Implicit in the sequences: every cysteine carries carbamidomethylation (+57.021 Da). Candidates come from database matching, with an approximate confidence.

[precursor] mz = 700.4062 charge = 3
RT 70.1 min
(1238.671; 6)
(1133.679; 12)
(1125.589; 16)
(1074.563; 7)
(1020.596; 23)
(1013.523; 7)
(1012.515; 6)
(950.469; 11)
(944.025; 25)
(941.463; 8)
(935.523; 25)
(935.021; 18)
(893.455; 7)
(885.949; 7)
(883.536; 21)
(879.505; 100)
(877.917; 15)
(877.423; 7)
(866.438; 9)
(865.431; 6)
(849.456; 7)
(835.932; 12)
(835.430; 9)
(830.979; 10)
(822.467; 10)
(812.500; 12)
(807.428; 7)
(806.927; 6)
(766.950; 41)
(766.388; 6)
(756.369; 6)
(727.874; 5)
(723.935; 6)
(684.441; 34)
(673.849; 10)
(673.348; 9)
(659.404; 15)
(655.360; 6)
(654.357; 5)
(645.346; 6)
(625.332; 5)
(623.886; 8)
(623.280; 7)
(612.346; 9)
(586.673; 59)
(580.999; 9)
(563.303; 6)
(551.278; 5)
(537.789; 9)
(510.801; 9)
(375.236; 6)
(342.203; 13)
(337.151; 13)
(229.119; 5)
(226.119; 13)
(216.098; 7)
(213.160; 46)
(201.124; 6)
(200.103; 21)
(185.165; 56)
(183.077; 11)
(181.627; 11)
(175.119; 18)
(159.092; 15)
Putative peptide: LVEPQSQALLHAQPIVSIR, probability 0.99
Molecular formula: C94H159N27O27
Calculated monoisotopic mass: 2098.1899 Da
Precursor mass error: +3.3 ppm
Matched intensity: 68%
Precursor neutral mass: 2098.197 Da
Order taken from the database: L1-V2, S6-Q7, P14-V16, S17-I18
Annotated peaks: 175.119: y1, 185.165: a2, 200.103: internal QA, 201.124: internal SI, 213.160: b2, 216.098: internal QS, 226.119: internal PQ, 229.119: internal VE, 342.203: b3, 375.236: y3, 510.801: y9^2, 586.673: y16^3, 623.886: y11^2, 625.332: internal PQSQAL, 659.404: y12^2, 684.441: y6, 766.950: y14^2, 812.500: y7, 822.467: y15-17^2, 830.979: y15^2, 835.430: b8-18, 879.505: y16^2, 883.536: y8, 935.021: y17-18^2, 935.523: y17-18^2 iso1, 944.025: y17^2, 1020.596: y9, 1133.679: y10

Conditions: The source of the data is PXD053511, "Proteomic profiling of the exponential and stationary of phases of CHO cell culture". The sample under study is from Cricetulus griseus. Experimental condition: strain: CHO-K1GS (non-antibody producing); material: cell pellet; medium: CD FortiCHO with 4 mM L-glutamine; treatment: cycloheximide before harvest; dose: 100 µg/ml for 5 min; time: 96 h (exponential phase). Proteolytic enzyme: trypsin. Fragmentation was carried out by HCD, with Orbitrap Eclipse as the instrument.